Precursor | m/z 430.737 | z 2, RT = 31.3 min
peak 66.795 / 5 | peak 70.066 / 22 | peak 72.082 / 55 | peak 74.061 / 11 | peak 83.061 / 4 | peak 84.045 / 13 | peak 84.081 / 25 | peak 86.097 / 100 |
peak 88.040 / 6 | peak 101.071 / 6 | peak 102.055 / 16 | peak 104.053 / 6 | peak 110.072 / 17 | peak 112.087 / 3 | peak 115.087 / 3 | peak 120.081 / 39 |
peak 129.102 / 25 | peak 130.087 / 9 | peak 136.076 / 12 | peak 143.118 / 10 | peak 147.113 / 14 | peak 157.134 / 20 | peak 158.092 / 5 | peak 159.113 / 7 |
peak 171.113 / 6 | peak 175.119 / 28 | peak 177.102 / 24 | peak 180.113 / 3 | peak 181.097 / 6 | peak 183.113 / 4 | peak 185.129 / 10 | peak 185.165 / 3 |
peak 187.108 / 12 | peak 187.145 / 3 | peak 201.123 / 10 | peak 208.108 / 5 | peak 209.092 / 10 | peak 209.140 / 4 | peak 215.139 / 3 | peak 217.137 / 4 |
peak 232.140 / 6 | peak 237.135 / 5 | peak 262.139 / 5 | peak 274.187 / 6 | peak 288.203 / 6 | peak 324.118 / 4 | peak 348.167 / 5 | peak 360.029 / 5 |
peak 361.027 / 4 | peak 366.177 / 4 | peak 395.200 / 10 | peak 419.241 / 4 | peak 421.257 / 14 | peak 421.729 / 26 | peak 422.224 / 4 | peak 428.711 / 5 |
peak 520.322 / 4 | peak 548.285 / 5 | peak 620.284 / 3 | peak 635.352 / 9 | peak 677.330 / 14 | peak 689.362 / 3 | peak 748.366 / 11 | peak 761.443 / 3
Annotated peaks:
- 175.119: y1 +R
- 274.187: y2 +V
- 421.257: y3 +F
- 520.322: y4 +V
- 635.352: y5 +D
- 158.092: y1-NH3
- 208.108: b2-H2O
- 209.092: b2-NH3
- 324.118: b3-NH3
- 101.071: a1
- 421.729: p-H2O 2+
- 422.224: p-NH3 2+
- 70.066: imm. P
- 72.082: imm. V
- 84.045: imm. Q-NH3
- 88.040: imm. D
- 112.087: imm. R-NH3
- 120.081: imm. F
Suggested sequence: QPDVFVR
Match probability: 0.99
Chemical formula: C39H61N11O11 | Intensity explained: 36% | Bond coverage: 5 of 6 | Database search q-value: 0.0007 | Source protein: Glycosyl transferase, group 2 family protein (MXAN_4619, Q1D3I6) | Protein positions: 251-257 | Species: Myxococcus xanthus | Neutral mass: 859.459 Da | Residues whose order the peaks leave open: Q1-P2
Probable second peptide in the scan: LAEEMLR (2+, m/z 431.23): b2 185.129, y2 288.203, y3 419.241, y4 548.285, y5 677.330, y6 748.366

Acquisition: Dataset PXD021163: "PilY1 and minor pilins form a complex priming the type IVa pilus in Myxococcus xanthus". Organism of origin: Myxococcus xanthus DK 1622. Conditions of this sample: strain: DK1622 derivative. Peptides were generated by digestion with trypsin. Data acquired on Q Exactive.